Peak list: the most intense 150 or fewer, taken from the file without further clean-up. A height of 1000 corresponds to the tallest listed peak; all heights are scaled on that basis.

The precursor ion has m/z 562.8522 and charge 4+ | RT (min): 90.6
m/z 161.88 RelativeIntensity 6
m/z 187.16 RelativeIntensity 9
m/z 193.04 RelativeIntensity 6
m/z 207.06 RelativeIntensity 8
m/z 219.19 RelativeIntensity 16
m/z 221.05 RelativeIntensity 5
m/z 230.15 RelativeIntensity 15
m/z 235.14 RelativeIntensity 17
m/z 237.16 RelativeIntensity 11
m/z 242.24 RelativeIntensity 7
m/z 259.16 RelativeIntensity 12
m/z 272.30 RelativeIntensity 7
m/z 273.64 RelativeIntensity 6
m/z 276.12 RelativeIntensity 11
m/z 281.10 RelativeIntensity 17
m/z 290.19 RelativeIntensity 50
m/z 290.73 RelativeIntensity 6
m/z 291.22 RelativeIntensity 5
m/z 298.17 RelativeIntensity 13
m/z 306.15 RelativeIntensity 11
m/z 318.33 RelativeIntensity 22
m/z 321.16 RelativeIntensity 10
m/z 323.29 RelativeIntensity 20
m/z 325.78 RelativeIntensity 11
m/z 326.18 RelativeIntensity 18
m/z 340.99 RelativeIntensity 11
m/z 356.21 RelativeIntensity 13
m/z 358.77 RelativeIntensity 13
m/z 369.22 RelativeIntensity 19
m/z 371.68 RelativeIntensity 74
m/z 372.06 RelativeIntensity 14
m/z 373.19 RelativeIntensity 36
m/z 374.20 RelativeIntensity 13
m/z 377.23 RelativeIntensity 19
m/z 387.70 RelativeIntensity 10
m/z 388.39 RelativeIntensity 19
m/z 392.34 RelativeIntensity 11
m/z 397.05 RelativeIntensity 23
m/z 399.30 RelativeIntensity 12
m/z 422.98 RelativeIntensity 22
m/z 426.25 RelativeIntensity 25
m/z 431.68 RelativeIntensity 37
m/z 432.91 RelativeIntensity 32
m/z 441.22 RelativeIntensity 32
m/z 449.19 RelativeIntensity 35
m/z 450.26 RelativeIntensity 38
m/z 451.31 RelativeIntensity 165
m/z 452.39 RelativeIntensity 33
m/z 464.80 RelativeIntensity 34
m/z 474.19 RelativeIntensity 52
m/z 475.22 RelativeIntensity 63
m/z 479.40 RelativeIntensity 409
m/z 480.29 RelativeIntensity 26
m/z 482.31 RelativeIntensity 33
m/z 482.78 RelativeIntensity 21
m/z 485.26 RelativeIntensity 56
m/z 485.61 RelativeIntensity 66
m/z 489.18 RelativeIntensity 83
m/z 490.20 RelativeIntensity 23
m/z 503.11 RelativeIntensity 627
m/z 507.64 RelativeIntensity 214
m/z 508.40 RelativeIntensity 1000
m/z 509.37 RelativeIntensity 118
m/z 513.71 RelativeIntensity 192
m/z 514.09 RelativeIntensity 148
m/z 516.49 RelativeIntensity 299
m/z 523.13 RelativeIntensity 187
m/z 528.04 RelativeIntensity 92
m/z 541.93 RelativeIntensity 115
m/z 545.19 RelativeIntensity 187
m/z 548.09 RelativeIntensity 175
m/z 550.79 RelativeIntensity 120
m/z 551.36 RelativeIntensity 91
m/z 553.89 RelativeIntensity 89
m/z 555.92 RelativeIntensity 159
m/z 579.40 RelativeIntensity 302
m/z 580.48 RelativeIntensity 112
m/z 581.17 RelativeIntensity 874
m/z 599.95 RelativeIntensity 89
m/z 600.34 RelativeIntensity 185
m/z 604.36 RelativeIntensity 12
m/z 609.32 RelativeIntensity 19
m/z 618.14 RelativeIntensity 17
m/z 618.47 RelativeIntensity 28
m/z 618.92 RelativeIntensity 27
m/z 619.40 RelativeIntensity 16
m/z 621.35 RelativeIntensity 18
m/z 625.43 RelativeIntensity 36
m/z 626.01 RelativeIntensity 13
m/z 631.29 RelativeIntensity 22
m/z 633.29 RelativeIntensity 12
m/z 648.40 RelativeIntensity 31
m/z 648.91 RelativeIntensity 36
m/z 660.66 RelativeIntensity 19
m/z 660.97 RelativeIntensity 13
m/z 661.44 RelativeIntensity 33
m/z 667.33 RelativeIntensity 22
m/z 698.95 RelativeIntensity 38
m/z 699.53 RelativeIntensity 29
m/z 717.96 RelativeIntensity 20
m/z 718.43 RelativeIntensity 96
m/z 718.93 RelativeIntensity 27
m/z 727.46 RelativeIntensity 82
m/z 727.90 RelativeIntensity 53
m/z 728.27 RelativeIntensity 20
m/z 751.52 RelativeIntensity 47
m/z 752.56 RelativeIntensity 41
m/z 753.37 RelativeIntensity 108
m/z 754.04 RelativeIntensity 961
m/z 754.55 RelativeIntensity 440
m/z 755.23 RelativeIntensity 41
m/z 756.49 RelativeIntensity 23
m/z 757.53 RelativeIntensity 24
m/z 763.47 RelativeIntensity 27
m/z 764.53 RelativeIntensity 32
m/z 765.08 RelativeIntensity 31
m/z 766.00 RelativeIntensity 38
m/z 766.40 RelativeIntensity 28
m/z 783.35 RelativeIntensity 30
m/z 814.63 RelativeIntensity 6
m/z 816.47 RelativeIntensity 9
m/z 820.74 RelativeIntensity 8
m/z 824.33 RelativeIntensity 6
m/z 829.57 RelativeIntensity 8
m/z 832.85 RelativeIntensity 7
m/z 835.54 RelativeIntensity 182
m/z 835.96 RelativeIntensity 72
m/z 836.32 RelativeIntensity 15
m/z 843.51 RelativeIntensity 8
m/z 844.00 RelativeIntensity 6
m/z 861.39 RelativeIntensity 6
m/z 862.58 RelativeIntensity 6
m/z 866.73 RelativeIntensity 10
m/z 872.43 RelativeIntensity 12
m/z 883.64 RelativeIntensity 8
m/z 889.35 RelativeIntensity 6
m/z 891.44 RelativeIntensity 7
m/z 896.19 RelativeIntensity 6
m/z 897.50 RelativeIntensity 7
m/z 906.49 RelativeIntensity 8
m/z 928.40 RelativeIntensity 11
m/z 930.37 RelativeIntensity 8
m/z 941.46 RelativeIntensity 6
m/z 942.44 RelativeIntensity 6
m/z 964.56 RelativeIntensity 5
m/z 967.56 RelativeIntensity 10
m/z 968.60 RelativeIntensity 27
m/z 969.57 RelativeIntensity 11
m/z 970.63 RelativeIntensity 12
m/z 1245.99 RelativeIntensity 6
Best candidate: (tmtpro)-K(tmtpro)LLFPLDAYAGK(tmtpro)
Assignment confidence: 0.99
Modifications: a TMTpro tag on the N-terminus, a TMTpro tag on K1 and a TMTpro tag on K12
Molecular formula: C89[13C]21H177N17[15N]6O25
Calculated monoisotopic mass: 2247.3813 Da
Precursor mass error: -0.7 ppm
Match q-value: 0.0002
Protein match: Putative secreted protease (KY5_3060c, A0A291Q939)
Protein positions: 561-572
Species: Streptomyces formicae
Precursor neutral mass: 2247.380 Da
Stretches of unproven order: L2-F4, P5-L6
Fragment ions: 451.31: y1; 452.39: y1 13C; 464.80: y6²⁺; 508.40: y2; 509.37: y2 13C; 555.92: b4²⁺; 579.40: y3; 580.48: y3 13C; 718.43: b7²⁺; 754.04: b8²⁺; 756.49: y11²⁺; 835.54: b9²⁺

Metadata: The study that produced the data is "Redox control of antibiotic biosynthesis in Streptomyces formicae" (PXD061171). The sample originates from Streptomyces formicae. The sample: material: whole-cell biomass; medium: SFM agar; time: 5 days growth. Enzymatic digestion was performed using trypsin. Which instrument and fragmentation? Orbitrap Eclipse and CID. Fragment masses are of low resolution, good to about 0.5 m/z.